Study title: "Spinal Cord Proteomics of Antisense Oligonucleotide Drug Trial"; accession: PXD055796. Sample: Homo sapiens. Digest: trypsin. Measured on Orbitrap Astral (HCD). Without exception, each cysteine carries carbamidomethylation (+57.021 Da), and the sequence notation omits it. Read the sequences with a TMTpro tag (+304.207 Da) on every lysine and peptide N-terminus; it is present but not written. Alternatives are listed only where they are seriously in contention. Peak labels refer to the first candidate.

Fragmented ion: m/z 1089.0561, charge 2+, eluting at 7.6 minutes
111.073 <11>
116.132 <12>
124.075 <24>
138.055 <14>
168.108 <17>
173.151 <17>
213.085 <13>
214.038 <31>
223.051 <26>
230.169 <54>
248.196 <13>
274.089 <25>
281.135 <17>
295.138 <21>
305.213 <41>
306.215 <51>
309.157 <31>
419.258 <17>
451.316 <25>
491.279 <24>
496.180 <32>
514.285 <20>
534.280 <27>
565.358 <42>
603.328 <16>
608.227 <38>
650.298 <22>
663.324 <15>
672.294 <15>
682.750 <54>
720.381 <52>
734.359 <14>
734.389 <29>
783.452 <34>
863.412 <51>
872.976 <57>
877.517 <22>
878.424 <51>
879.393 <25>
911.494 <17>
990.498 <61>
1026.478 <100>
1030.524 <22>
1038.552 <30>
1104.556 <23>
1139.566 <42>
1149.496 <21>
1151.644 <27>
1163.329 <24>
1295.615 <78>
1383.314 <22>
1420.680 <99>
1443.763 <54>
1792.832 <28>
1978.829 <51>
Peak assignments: intact tag 305.21, b1 419.26, y1 451.32, b2 534.28, y2 565.36, b3 663.32, b4 734.36, b5 863.41, b6 1026.48, y6 1038.55, b7 1139.57, y7 1151.64, y9 1443.76
Proposed sequence: NDEAEYICIAENK (confidence 99%)
Modifications: only the fixed ones | Formula: C81[13C]14H151N19[15N]4O32S | Backbone bonds with an ion: 9 of 12 | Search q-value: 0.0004 | Residues the ladder does not order: C8-E11